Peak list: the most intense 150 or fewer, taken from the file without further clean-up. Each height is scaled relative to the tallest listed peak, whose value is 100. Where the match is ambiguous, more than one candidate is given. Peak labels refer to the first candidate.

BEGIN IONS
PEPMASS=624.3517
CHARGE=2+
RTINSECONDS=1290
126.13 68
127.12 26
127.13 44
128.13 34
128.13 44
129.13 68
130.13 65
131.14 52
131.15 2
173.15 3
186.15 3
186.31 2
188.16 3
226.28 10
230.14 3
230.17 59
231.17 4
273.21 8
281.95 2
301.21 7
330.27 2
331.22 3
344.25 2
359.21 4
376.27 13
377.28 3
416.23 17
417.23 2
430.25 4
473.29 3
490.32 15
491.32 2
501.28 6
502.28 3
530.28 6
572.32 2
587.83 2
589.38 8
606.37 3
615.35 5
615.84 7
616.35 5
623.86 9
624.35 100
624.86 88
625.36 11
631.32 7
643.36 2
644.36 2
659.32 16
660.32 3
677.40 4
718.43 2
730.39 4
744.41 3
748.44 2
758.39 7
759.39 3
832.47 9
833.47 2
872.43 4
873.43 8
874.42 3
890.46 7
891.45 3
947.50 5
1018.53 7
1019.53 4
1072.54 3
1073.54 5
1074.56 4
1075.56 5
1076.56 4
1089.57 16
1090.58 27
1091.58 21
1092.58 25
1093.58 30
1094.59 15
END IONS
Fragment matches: 376.27 is y1 +K(+229.16); 490.32 is y2 +N; 589.38 is y3 +V; 718.43 is y4 +E; 832.47 is y5 +N; 947.50 is y6 +D; 301.21 is b1 +(+229.16)-A; 416.23 is b2 +D; 530.28 is b3 +N; 659.32 is b4 +E; 758.39 is b5 +V; 872.43 is b6 +N; 473.29 is y2-NH3; 273.21 is a1; 502.28 is a3; 631.32 is a4; 730.39 is a5; 615.35 is parent-H2O++; 615.84 is parent-NH3++; 624.35 is parent++; 230.17 is whole tag; 126.13 is reporter; 127.12 is reporter; 127.13 is reporter; 128.13 is reporter; 128.13 is reporter; 129.13 is reporter; 130.13 is reporter; 131.14 is reporter; 131.15 is reporter; 231.17 is whole tag isotope; 377.28 is y1 isotope; 417.23 is b2 isotope; 491.32 is y2 isotope; 616.35 is parent-NH3++ isotope; 624.86 is parent++ isotope; 625.36 is parent++ 2nd isotope; 660.32 is b4 isotope; 759.39 is b5 isotope; 833.47 is y5 isotope
Assignment: (+229.16)-ADNEVNK(+229.16)
Posterior probability: 0.99
Chemical formula: C47[13C]8H92N12[15N]2O18; Cleavages seen: 6 of 6; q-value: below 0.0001; Source protein: Phospholipid-transporting ATPase IG (ATP11C, Q8NB49); Species: Homo sapiens; Observed mass: 1246.689 Da

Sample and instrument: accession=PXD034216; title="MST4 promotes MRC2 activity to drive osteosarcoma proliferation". The sample material stems from Homo sapiens. Experimental condition: strain: SaOS-2; material: osteosarcoma cells; tmt mix: MST4 overexpression and empty vector control, three replicates each. The peptides come from proteins digested with trypsin. Instrument and fragmentation method: Orbitrap Fusion, HCD.